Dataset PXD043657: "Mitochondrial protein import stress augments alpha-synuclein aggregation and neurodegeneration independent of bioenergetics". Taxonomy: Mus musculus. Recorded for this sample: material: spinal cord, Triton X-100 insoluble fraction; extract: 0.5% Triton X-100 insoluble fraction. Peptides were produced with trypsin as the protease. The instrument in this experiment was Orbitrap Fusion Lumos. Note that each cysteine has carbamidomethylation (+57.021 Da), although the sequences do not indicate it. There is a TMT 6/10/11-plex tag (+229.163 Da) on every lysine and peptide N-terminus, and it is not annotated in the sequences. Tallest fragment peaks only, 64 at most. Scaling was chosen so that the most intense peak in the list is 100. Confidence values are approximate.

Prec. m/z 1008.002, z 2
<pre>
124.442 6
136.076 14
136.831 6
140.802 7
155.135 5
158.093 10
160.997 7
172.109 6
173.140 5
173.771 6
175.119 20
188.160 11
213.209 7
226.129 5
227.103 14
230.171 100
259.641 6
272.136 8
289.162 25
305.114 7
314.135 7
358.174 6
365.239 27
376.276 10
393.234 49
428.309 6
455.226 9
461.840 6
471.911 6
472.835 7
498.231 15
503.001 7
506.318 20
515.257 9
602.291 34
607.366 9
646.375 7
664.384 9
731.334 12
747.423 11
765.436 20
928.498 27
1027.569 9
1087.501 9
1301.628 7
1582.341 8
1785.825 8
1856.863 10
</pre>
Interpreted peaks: 136.08 is immonium Y, 158.09 is y1-17, 175.12 is y1, 227.10 is int. PE, 230.17 is intact tag, 272.14 is y3-17, 289.16 is y3, 314.14 is int. ESP, 365.24 is a1, 393.23 is b1, 498.23 is y5-17, 506.32 is b2, 515.26 is y5, 602.29 is y6, 607.37 is b3, 646.38 is b4-18, 664.38 is b4, 731.33 is y7, 747.42 is b5-18, 765.44 is b5, 928.50 is b6, 1027.57 is b7, 1087.50 is y10
Likeliest peptide: YLTGTYVQEESPEGGR, 99%
Modified residues: only the fixed ones
Intensity explained: 73%
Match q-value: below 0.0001
Residues the ladder does not order: Q8-E9, P12-E13